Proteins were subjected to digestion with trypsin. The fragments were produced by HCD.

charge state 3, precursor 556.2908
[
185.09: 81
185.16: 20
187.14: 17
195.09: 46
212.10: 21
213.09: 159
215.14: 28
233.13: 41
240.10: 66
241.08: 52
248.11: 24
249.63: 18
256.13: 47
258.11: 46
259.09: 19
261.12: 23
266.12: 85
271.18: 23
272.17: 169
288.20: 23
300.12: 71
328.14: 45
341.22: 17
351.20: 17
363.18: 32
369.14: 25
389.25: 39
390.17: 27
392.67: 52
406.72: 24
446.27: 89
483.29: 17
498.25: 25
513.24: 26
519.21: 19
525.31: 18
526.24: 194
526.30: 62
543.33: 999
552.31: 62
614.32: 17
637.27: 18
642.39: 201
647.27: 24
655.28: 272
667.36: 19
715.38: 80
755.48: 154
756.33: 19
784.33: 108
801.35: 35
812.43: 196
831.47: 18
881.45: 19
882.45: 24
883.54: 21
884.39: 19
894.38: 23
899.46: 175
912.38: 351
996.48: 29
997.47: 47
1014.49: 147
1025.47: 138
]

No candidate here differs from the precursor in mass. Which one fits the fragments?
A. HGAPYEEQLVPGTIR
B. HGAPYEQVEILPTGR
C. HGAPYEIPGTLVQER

Chosen: A (HGAPYEEQLVPGTIR).

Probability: 0.99
Assigned peaks:
187.14,int TI-CO
195.09,b2
215.14,int TI
233.13,int PY-CO
240.10,int EQ-H2O
241.08,int EE-H2O
248.11,b3-H2O
256.13,int PGT
258.11,int EQ
259.09,int EE
261.12,int PY
266.12,b3
271.18,y2-NH3
272.17,y5++
288.20,y2
328.14,b6++
341.22,int QLV
363.18,b4
389.25,y3
390.17,int PYE
392.67,b7++
446.27,y4
498.25,a5
513.24,b9++
519.21,int PYEE
525.31,y5-H2O
526.24,b5
526.30,y5-NH3
543.33,y5
637.27,b6-H2O
642.39,y6
647.27,int PYEEQ
655.28,b6
755.48,y7
756.33,a7
784.33,b7
883.54,y8
884.39,a8
894.38,b8-H2O
912.38,b8
997.47,a9
1025.47,b9